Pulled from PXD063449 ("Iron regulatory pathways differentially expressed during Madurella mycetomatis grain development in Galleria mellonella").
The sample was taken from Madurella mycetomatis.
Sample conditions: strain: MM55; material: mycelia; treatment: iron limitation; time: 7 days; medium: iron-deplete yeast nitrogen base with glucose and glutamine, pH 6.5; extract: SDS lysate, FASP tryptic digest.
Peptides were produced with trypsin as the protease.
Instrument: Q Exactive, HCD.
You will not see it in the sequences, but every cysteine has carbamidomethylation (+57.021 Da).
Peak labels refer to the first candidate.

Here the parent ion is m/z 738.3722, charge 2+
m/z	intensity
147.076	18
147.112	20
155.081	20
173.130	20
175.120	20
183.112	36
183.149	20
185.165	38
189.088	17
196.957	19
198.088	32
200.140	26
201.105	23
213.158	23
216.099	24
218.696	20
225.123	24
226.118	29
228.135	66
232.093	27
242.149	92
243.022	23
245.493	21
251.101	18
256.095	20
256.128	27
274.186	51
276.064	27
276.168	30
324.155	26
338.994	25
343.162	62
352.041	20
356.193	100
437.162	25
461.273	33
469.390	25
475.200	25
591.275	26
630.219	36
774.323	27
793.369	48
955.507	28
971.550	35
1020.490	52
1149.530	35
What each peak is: 175.120 (y1), 200.140 (a2), 228.135 (b2), 276.168 (y2), 343.162 (b3), 591.275 (y5), 793.369 (y7), 1020.490 (y9)
Match: INDINITTEGETR
Assignment confidence: 99%
Formula: C60H102N18O25
Mass error: +2.4 ppm
Explained intensity: 23%
Bonds covered: 7 of 12
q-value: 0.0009
Protein match: Protein vip1 (MMYC01_209244, A0A175VS59)